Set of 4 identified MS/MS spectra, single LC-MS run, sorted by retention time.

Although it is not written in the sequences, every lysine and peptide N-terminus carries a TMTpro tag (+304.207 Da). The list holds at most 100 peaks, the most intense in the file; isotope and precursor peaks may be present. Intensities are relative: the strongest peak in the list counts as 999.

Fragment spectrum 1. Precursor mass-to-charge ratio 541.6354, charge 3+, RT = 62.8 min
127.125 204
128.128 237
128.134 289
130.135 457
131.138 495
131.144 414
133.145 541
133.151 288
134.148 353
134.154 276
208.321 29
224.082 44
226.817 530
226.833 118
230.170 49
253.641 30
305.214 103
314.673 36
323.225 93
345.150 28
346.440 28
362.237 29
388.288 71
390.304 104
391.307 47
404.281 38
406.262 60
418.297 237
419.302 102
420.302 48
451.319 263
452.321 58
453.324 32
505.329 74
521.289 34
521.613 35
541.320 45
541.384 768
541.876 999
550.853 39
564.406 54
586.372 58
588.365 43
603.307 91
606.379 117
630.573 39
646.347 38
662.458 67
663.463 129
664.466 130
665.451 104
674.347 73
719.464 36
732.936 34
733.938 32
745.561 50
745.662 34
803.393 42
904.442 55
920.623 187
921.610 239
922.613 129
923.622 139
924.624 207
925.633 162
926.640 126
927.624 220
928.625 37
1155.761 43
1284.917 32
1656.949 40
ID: TVTLTEAGEELR
Match confidence: probable
Mass error: -0.2 ppm
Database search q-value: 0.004
Stretches of unproven order: G8-R12
Fragment annotation: reporter ion = 127.125 | reporter ion = 128.128 | reporter ion = 128.134 | reporter ion = 130.135 | reporter ion = 131.138 | reporter ion = 131.144 | reporter ion = 133.145 | reporter ion = 133.151 | reporter ion = 134.148 | reporter ion = 134.154 | whole tag = 305.214 | b1 = 406.262 | b2 = 505.329 | b3-H2O = 588.365 | y5 = 603.307 | b3 = 606.379 | y6 = 674.347 | b4 = 719.464 | y7 = 803.393 | y8 = 904.442

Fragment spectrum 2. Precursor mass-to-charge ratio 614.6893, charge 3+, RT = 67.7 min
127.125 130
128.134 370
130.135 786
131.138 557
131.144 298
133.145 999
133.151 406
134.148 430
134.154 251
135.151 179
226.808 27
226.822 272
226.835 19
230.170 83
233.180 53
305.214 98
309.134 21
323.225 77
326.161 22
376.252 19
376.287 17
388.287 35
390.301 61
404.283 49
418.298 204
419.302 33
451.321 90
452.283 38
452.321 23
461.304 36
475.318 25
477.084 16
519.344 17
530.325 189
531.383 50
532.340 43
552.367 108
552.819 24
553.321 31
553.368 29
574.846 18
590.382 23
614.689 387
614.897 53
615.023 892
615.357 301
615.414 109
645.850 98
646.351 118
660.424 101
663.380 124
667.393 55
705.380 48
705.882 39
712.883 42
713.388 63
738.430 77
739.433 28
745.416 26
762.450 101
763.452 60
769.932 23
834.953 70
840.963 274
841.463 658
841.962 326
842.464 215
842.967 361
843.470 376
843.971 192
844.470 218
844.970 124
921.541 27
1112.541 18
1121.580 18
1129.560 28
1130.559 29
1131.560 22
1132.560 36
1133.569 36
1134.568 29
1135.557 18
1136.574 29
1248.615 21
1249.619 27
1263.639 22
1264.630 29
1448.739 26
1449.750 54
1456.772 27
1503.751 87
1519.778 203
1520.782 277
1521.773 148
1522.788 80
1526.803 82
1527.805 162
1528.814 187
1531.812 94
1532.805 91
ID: LGGMVWRADTK
Match confidence: confident
Mass error: -1.0 ppm
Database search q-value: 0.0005
Stretches of unproven order: W6-R7
Fragment annotation: reporter ion = 127.125 | reporter ion = 128.134 | reporter ion = 130.135 | reporter ion = 131.138 | reporter ion = 131.144 | reporter ion = 133.145 | reporter ion = 133.151 | reporter ion = 134.148 | reporter ion = 134.154 | reporter ion = 135.151 | whole tag = 305.214 | a1 = 390.301 | b1 = 418.298 | b1 iso1 = 419.302 | y1 = 451.321 | y1 iso1 = 452.321 | b2 = 475.318 | b3 = 532.340 | y2 = 552.367 | b7 2+ = 552.819 | b7 2+ iso1 = 553.321 | y2 iso1 = 553.368 | precursor 3+ = 614.689 | b9 2+ = 645.850 | b9 2+ iso1 = 646.351 | b4 = 663.380 | y3 = 667.393 | y10 2+ = 712.883 | y10 2+ iso1 = 713.388 | y4 = 738.430 | y4 iso1 = 739.433 | b5 = 762.450 | b5 iso1 = 763.452

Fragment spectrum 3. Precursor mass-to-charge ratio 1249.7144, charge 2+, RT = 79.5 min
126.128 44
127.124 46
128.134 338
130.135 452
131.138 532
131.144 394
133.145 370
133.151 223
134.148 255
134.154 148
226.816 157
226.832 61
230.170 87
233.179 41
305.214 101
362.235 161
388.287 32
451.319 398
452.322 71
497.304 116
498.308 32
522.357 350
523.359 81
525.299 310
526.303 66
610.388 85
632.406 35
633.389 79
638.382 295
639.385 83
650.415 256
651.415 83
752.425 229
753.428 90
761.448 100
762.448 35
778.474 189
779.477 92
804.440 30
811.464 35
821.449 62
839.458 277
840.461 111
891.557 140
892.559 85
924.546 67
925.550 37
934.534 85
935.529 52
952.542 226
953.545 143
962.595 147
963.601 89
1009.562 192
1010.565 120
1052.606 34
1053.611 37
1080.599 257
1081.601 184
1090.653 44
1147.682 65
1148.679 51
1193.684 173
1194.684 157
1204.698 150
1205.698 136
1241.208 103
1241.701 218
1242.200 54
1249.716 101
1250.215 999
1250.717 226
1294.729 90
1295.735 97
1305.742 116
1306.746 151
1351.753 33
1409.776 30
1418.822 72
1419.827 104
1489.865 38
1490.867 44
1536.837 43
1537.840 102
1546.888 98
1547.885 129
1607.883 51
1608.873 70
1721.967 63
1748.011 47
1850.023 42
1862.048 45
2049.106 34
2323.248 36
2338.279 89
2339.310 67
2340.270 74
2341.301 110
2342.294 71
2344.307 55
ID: GYINSLGALTGGQALQQAK
Match confidence: confident
Mass error: -0.3 ppm
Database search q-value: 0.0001
Stretches of unproven order: none
Fragment annotation: reporter ion = 126.128 | reporter ion = 127.124 | reporter ion = 128.134 | reporter ion = 130.135 | reporter ion = 131.138 | reporter ion = 131.144 | reporter ion = 133.145 | reporter ion = 133.151 | reporter ion = 134.148 | reporter ion = 134.154 | whole tag = 305.214 | b1 = 362.235 | y1 = 451.319 | y1 iso1 = 452.322 | a2 = 497.304 | a2 iso1 = 498.308 | y2 = 522.357 | y2 iso1 = 523.359 | b2 = 525.299 | b2 iso1 = 526.303 | a3 = 610.388 | y3-H2O = 632.406 | y3-NH3 = 633.389 | b3 = 638.382 | b3 iso1 = 639.385 | y3 = 650.415 | y3 iso1 = 651.415 | b4 = 752.425 | b4 iso1 = 753.428 | y4-NH3 = 761.448 | y4-NH3 iso1 = 762.448 | y4 = 778.474 | y4 iso1 = 779.477 | a5 = 811.464 | b5-H2O = 821.449 | b5 = 839.458 | b5 iso1 = 840.461 | y5 = 891.557 | y5 iso1 = 892.559 | a6 = 924.546 | a6 iso1 = 925.550 | b6-H2O = 934.534 | b6 = 952.542 | b6 iso1 = 953.545 | y6 = 962.595 | y6 iso1 = 963.601 | b7 = 1009.562 | b7 iso1 = 1010.565 | a8 = 1052.606 | a8 iso1 = 1053.611 | b8 = 1080.599 | b8 iso1 = 1081.601 | y7 = 1090.653 | y8 = 1147.682 | y8 iso1 = 1148.679 | b9 = 1193.684 | b9 iso1 = 1194.684 | y9 = 1204.698 | y9 iso1 = 1205.698 | precursor-NH3 2+ = 1241.208 | precursor-NH3 2+ iso1 = 1241.701 | precursor-NH3 2+ iso2 = 1242.200 | precursor 2+ = 1249.716 | b10 = 1294.729 | b10 iso1 = 1295.735 | y10 = 1305.742 | y10 iso1 = 1306.746 | b11 = 1351.753 | y11 = 1418.822 | y11 iso1 = 1419.827 | y12 = 1489.865 | y12 iso1 = 1490.867 | b13 = 1536.837 | y13 = 1546.888 | y13 iso1 = 1547.885 | b14 = 1607.883 | b14 iso1 = 1608.873

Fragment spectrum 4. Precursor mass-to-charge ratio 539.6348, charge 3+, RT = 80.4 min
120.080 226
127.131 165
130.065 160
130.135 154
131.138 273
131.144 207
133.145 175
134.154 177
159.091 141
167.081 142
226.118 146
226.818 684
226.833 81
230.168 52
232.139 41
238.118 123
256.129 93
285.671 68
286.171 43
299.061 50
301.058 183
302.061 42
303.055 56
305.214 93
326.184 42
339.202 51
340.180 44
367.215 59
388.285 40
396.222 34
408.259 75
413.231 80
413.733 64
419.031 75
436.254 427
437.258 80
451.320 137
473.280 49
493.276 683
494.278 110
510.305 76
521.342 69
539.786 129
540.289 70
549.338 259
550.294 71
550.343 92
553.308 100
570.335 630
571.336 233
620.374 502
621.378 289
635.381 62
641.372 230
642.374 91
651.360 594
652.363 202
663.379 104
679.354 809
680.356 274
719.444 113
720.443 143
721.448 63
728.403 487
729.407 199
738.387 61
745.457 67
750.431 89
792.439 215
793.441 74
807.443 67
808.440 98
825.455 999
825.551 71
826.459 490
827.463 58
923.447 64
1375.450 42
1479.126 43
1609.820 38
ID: MGWLPSAPQLGR
Match confidence: confident
Mass error: -0.2 ppm
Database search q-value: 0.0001
Stretches of unproven order: Q9-L10, G11-R12
Fragment annotation: reporter ion = 127.131 | reporter ion = 130.135 | reporter ion = 131.138 | reporter ion = 131.144 | reporter ion = 133.145 | reporter ion = 134.154 | imm. W = 159.091 | int. PQ = 226.118 | y2 = 232.139 | int. PSA-H2O = 238.118 | int. PSA = 256.129 | y5 2+ = 285.671 | y5 2+ iso1 = 286.171 | whole tag = 305.214 | int. PQL = 339.202 | int. PQLG = 396.222 | a1 = 408.259 | y8 2+ = 413.231 | y8 2+ iso1 = 413.733 | b1 = 436.254 | b1 iso1 = 437.258 | y4 = 473.280 | b2 = 493.276 | b2 iso1 = 494.278 | y5-NH3 = 553.308 | y5 = 570.335 | y5 iso1 = 571.336 | y6 = 641.372 | y6 iso1 = 642.374 | a3 = 651.360 | a3 iso1 = 652.363 | b3 = 679.354 | b3 iso1 = 680.356 | y7 = 728.403 | y7 iso1 = 729.407 | b4 = 792.439 | b4 iso1 = 793.441 | y8-H2O = 807.443 | y8 = 825.455 | y8 iso1 = 826.459 | y8 iso2 = 827.463

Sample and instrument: Protease for the digest: trypsin. The measurements were made on Orbitrap Fusion Lumos.